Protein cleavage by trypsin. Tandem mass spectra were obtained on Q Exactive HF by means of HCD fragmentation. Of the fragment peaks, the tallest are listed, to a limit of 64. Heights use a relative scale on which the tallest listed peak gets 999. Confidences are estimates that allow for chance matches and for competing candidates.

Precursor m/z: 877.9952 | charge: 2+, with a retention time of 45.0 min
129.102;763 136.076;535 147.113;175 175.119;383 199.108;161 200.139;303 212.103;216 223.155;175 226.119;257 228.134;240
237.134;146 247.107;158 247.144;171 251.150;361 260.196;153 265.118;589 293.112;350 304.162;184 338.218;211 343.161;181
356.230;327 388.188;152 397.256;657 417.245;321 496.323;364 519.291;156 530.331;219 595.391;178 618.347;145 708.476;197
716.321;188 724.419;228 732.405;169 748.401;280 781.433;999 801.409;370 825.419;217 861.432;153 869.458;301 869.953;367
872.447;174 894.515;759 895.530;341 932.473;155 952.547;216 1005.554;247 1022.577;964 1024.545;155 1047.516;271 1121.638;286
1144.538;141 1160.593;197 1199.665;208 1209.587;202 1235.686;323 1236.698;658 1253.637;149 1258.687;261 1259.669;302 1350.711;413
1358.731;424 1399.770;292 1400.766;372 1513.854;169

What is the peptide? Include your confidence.
KNIYGNIEDLVVHIK, very high

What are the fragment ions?
147.113 is y1; 260.196 is y2; 397.256 is y3; 496.323 is y4; 595.391 is y5; 708.476 is y6; 952.547 is y8; 1236.698 is y11; 1399.770 is y12; 356.230 is b3; 519.291 is b4; 932.473 is b8; 1047.516 is b9; 1160.593 is b10; 1259.669 is b11; 1358.731 is b12; 748.401 is b13 2+; 129.102 is y1-H2O; 226.119 is b2-NH3; 338.218 is b3-H2O; 136.076 is imm Y; 1400.766 is y12 13C

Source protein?
Alkyldihydroxyacetonephosphate synthase, peroxisomal (AGPS, O00116), residues 323 to 337.

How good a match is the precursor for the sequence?
By calculation the m/z is 877.9936, which means an error of +1.8 ppm.

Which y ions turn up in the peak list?
y1, y2, y3, y4, y5, y6, y8, y11 and y12.

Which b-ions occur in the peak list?
b3, b4, b8, b9, b10, b11, b12 and b13.